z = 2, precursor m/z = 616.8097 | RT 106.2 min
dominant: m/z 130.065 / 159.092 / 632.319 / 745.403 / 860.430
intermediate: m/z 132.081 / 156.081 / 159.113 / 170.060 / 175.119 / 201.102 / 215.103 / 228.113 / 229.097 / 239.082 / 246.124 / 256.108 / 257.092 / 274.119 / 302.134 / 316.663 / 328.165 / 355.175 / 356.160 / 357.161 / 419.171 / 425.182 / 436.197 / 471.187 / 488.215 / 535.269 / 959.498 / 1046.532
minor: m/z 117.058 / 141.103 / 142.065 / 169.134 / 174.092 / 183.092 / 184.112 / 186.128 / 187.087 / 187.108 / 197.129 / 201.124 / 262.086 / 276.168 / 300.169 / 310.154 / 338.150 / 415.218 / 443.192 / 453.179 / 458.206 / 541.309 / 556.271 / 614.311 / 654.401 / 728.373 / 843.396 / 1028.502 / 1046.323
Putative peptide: WSVDLPVC(cam)TR (very high)
Modified residues: carbamidomethylation on C8
Molecular formula: C54H85N15O16S
Monoisotopic mass: 1231.6019 Da
Error: +2.4 ppm
Bond coverage: 9 of 9
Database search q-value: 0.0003
Source protein: Beta-2-glycoprotein 1 (APOH, P33703)
Protein positions: 130-139
Species: Canis lupus
Residues the ladder does not order: none
Peaks accounted for:
159.092 → imm(W)
159.113 → internal SV-CO
169.134 → internal PV-CO
175.119 → y1
187.108 → internal SV
197.129 → internal PV
215.103 → internal VD
246.124 → a2
256.108 → b2-H2O
262.086 → internal C(cam)T
274.119 → b2
276.168 → y2
302.134 → internal SVD
316.663 → y5^2+
355.175 → b3-H2O
357.161 → internal PVC(cam)
415.218 → internal SVDL
419.171 → y3-NH3
436.197 → y3
458.206 → internal PVC(cam)T
488.215 → b4
535.269 → y4
614.311 → y5-H2O
632.319 → y5
728.373 → y6-NH3
745.403 → y6
843.396 → y7-NH3
860.430 → y7
959.498 → y8
1046.532 → y9

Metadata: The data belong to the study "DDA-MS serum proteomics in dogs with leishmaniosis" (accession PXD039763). The sample was taken from Canis lupus familiaris. Pooled serum digested with trypsin, optionally ProteoMiner-enriched or SCX-fractionated (100, 200, 400 mM NH4HCO3); iRT peptides added; nanoLC 120 min gradient, Q Exactive Plus DDA Top10. Sample details: material: serum; extract: SCX elution 100 mM NH4HCO3. Digest: trypsin.